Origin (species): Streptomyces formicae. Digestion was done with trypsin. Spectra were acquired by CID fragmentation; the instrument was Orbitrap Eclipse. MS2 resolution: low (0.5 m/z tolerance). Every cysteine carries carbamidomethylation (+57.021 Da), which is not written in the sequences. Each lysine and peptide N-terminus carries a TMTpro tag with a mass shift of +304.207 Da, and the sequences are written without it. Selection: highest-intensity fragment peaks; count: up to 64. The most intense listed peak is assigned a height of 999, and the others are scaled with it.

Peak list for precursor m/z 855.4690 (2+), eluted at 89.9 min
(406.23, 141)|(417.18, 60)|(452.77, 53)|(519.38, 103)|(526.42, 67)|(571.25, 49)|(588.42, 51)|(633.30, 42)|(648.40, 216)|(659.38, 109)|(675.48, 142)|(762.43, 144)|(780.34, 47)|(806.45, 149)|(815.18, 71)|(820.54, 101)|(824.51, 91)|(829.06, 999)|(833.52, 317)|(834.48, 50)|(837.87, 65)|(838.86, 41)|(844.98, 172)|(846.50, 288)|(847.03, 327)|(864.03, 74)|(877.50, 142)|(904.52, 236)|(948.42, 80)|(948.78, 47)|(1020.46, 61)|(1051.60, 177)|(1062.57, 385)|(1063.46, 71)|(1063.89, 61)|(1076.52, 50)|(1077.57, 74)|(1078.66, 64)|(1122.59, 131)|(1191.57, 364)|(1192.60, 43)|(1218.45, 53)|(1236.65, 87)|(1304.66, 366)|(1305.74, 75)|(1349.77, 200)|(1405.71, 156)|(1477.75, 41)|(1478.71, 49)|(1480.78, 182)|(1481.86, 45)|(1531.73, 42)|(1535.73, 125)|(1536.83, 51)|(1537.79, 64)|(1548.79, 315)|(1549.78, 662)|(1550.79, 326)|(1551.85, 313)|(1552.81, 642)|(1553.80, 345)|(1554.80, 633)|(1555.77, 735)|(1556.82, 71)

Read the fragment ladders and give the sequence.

The neutral mass is 1708.923 Da for the 2+ precursor at m/z 855.4690.

Beginning at water plus a proton (19.018), read the y ions from the C-terminus:
y? 588.42: +569.40 = maybe H + K(+304.21); order not shown
y? 659.38: +70.96 = A
y? 806.45: +147.07 = F
y? 877.50: +71.05 = A
y? 948.42: +70.92 = A
y? 1062.57: +114.15 = N
y? 1191.57: +129.00 = E
y? 1304.66: +113.09 = L/I
MH+ - last y ion: 405.27 = T with the terminal +304.21

b-ion series, N-terminus onward, starting at 1.007 (a proton):
b1 406.23: +405.22 = T with the terminal +304.21
b2 519.38: +113.15 = L/I
b3 648.40: +129.02 = E
b4 762.43: +114.03 = N
b5 833.52: +71.09 = A
b6 904.52: +71.00 = A
b7 1051.60: +147.08 = F
b8 1122.59: +70.99 = A
b9 1236.65: +114.06 = N
b10 1349.77: +113.12 = L/I
b11 1535.73: +185.96 = W
Subtracting water and the last b ion from MH+: 156.19 = R

The matching sequence is TIENAAFANLWR, which has a calculated mass of 1708.922 Da. These steps cannot tell L from I.

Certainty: high
Peak identities: {"406.23": "b1+", "519.38": "b2+", "571.25": "y4-NH3+", "588.42": "y4+", "648.40": "b3+", "659.38": "y5+", "762.43": "b4+", "806.45": "y6+", "833.52": "b5+", "834.48": "b5+ 13C", "846.50": "parent-H2O++", "877.50": "y7+", "904.52": "b6+", "948.42": "y8+", "1051.60": "b7+", "1062.57": "y9+", "1063.46": "y9+ 13C", "1122.59": "b8+", "1191.57": "y10+", "1192.60": "y10+ 13C", "1236.65": "b9+", "1304.66": "y11+", "1305.74": "y11+ 13C", "1349.77": "b10+", "1535.73": "b11+", "1536.83": "b11+ 13C"}